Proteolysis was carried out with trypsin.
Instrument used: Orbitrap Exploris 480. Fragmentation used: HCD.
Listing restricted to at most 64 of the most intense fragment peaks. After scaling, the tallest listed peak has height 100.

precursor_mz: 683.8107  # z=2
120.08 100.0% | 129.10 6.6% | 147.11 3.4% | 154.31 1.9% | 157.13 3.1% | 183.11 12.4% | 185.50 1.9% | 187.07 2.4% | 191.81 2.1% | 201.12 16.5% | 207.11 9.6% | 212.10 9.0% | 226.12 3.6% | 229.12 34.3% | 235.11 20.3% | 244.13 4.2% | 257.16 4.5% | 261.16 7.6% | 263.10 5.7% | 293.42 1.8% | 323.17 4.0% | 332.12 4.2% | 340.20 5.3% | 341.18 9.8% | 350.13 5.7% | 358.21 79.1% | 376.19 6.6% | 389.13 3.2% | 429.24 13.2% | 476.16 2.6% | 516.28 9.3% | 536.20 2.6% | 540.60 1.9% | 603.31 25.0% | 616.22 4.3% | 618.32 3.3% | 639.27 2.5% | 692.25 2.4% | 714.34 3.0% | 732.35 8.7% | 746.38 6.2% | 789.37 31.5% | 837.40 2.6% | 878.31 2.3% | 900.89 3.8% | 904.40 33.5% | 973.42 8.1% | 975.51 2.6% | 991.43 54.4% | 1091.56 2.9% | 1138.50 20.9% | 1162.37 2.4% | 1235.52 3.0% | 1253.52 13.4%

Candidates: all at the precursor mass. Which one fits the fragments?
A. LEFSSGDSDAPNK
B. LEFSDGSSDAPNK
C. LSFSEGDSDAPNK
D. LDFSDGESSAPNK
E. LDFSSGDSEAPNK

Candidate D: LDFSDGESSAPNK. How many b and y ions does each candidate match? 5 for A, 5 for B, 6 for C, 14 for D and 10 for E.

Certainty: 99%
Interpreted peaks:
120.08: immonium F
129.10: y1-H2O
147.11: y1
187.07: int(GE)
201.12: a2
207.11: int(FS-CO)
212.10: int(PN)
229.12: b2
235.11: int(FS)
244.13: y2-NH3
261.16: y2
263.10: int(DF)
332.12: int(DFS-H2O)
340.20: y3-H2O
341.18: y3-NH3
350.13: int(DFS)
358.21: y3
376.19: b3
389.13: int(SDGE)
429.24: y4
516.28: y5
603.31: y6
714.34: y7-H2O
732.35: y7
789.37: y8
904.40: y9
973.42: y10-H2O
991.43: y10
1138.50: y11
1235.52: y12-H2O
1253.52: y12